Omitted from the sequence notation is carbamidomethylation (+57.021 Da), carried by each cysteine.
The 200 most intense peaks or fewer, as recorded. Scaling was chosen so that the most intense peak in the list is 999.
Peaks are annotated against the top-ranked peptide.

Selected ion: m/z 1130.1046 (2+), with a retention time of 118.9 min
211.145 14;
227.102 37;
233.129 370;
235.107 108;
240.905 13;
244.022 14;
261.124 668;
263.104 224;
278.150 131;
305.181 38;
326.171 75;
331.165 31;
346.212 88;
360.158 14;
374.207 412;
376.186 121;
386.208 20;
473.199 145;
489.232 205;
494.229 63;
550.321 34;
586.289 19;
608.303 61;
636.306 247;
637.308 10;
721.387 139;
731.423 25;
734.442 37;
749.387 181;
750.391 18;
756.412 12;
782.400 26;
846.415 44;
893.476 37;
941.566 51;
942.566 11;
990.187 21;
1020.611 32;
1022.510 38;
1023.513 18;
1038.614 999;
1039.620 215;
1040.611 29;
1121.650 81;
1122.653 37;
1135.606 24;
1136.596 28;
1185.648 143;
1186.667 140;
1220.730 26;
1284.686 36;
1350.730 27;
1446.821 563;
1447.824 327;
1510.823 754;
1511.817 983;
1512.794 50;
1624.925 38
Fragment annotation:
- y3, 305.181
- y7, 731.423
- y9, 941.566
- y10, 1038.614
- y11, 1185.648
- y14, 1510.823
- b2, 263.104
- b3, 376.186
- b5, 636.306
- b6, 749.387
- y10-H2O, 1020.611
- y11-CH4SO, 1121.650
- y12-CH4SO, 1220.730
- y14-CH4SO, 1446.821
- a2, 235.107
- a5, 608.303
- a6, 721.387
- internal-PEV, 326.171
- internal-LPY, 374.207
- internal-PPLLE, 550.321
- b5 13C, 637.308
- b6 13C, 750.391
- y9 13C, 942.566
- y10 13C, 1039.620
- y11-CH4SO 13C, 1122.653
- y14-CH4SO 13C, 1447.824
- y14 13C, 1511.817
Best hit: DFLPYLPEVM[+15.9949]PPLLELASAK
Reliability: 90%
Not ruled out: none
Mods: oxidation on M10 | Formula: C107H167N21O30S | Calculated monoisotopic mass: 2258.1908 Da | Precursor error: +1.7 ppm | Bond coverage: 9 of 19 | Organism: Sordaria macrospora

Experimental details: Organism: Sordaria macrospora. Digestion enzyme: trypsin.